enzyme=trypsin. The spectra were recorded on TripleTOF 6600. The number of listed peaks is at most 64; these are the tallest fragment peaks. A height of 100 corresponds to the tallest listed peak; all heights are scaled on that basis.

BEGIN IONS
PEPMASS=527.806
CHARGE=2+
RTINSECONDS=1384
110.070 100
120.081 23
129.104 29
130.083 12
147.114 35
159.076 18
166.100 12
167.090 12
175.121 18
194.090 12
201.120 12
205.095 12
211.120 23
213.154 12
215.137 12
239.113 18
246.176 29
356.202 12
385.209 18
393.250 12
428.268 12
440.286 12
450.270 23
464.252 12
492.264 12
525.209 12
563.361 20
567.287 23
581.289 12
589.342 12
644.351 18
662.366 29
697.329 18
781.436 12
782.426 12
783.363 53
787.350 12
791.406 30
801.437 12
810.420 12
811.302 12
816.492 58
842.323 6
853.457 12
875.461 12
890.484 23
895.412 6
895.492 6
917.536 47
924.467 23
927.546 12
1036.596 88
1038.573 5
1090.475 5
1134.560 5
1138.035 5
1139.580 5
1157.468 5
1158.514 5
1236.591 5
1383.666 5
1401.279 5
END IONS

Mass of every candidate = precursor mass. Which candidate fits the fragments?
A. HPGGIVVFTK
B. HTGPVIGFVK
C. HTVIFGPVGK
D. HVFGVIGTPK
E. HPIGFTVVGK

B; HTGPVIGFVK.

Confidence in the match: secure
Annotation:
- 110.070: H immonium
- 120.081: F immonium
- 147.114: y1
- 159.076: TG internal
- 211.120: a2
- 239.113: b2
- 393.250: y3
- 450.270: y4
- 492.264: b5
- 563.361: y5
- 644.351: b7-H2O
- 662.366: b7
- 791.406: b8-H2O
- 816.492: y8
- 890.484: b9-H2O
- 917.536: y9